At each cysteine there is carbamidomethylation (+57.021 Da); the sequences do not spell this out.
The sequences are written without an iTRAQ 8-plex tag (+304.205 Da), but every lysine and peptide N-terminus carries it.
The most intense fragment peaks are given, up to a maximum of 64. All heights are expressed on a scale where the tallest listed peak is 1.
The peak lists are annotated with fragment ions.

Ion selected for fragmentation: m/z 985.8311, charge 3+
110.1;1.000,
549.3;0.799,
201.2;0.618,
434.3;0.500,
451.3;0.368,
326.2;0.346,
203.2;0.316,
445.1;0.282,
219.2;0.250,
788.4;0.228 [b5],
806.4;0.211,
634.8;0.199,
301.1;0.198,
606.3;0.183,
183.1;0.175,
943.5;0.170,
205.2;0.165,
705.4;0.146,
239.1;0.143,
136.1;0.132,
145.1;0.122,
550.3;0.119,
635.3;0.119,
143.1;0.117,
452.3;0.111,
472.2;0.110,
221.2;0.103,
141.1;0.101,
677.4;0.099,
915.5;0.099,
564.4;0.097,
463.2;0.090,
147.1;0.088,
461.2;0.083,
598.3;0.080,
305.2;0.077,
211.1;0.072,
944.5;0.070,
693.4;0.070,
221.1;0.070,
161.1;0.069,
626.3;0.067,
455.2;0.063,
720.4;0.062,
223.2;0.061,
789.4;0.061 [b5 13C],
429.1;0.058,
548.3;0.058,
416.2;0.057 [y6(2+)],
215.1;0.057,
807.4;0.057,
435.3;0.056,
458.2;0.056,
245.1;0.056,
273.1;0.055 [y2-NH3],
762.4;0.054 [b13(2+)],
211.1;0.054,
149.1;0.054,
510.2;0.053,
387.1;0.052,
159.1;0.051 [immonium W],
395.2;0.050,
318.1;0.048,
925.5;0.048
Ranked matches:
- VLSALQPPTGAALGCTEPGEPWEDR (35%)
- other (65%)

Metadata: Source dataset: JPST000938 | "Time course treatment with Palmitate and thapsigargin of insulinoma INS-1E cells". The material is from Rattus rattus. Conditions of this sample: material: INS-1E insulinoma cells; strain: INS-1E. Proteins were cut into peptides with trypsin. The measurements used LTQ Orbitrap Velos as the mass spectrometer and HCD for fragmentation. The fragment scans are low resolution (about ±0.5 m/z).